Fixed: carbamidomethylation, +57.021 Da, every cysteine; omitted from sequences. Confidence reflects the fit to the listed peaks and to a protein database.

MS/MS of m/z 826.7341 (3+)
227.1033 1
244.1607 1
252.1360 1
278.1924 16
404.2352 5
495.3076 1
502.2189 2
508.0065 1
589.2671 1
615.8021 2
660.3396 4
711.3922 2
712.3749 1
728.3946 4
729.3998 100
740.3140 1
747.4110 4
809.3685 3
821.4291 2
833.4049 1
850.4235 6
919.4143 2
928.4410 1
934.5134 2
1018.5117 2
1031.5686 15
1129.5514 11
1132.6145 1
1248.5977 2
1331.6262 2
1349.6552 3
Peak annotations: 495.31 y5, 919.41 y8 +S(ph)QE, 1129.55 y10 +PL, 615.80 y11^2 +T, 850.42 b7, 1018.51 b9 +PA, 1248.60 b11 +TE, 1349.66 b12 +T, 821.43 y8-H3PO4, 934.51 y9-H3PO4, 1031.57 y10-H3PO4, 1132.61 y11-H3PO4, 244.16 b2-H2O, 833.40 b7-NH3, 1331.63 b12-H2O
Plausible peptides:
1. K(+4)EPEFSQPATETPLS(ph)QESASVK(+4)	moderate, 80%
2. K(+4)EPEFSQPATETPLSQES(ph)ASVK(+4)	very weak, 5%
The site of the modification is ambiguous.
Measured neutral mass: 2477.180 Da

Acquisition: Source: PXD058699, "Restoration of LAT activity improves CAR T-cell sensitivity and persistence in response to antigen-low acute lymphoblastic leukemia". This one is from Homo sapiens. Proteins were digested with trypsin. What were the spectra measured on? Q Exactive HF-X. These are deconvoluted peaks, so an ion of higher charge, the precursor included, can appear at its 1+ m/z.